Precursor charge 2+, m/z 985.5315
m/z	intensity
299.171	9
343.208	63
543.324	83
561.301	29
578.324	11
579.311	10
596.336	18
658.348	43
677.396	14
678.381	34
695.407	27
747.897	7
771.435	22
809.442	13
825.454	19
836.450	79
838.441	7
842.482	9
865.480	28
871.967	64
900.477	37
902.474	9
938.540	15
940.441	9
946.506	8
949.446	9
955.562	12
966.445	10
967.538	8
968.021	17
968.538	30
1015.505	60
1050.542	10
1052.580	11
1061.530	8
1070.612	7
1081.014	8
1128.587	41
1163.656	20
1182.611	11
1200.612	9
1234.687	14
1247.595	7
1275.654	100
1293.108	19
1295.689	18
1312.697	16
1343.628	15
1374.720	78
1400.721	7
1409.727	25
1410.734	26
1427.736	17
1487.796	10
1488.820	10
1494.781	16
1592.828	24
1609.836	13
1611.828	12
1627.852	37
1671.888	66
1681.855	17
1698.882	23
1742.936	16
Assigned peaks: 343.208 y3; 543.324 y5; 658.348 y6; 771.435 y7; 900.477 y8; 1015.505 y9; 1128.587 y10; 1275.654 y11; 1374.720 y12; 1487.796 y13; 1671.888 y15; 836.450 y15++; 1742.936 y16; 871.967 y16++; 299.171 b3; 596.336 b6; 695.407 b7; 842.482 b8; 955.562 b9; 1427.736 b13; 1627.852 b15; 1698.882 b16; 578.324 b6-H2O; 579.311 b6-NH3; 677.396 b7-H2O; 678.381 b7-NH3; 825.454 b8-NH3; 938.540 b9-NH3; 1052.580 b10-H2O; 1182.611 b11-NH3; 1295.689 b12-NH3; 1409.727 b13-H2O; 1609.836 b15-H2O; 1681.855 b16-NH3; 1410.734 b13-H2O isotope
Hits:
* QVAPSIVFLDEIDSIAPR (confidence 99%)
Chemical formula: C89H144N22O28; Monoisotopic mass: 1969.0520 Da; Precursor mass error: -1.8 ppm; Intensity explained: 75%; Bond coverage: 13 of 17; Order not fixed by the main ion series: Q1-V2, P4-S5, S14-I15, P17-R18

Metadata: Protease for the digest: trypsin. Instrument = LTQ Orbitrap Velos; fragmentation = CID.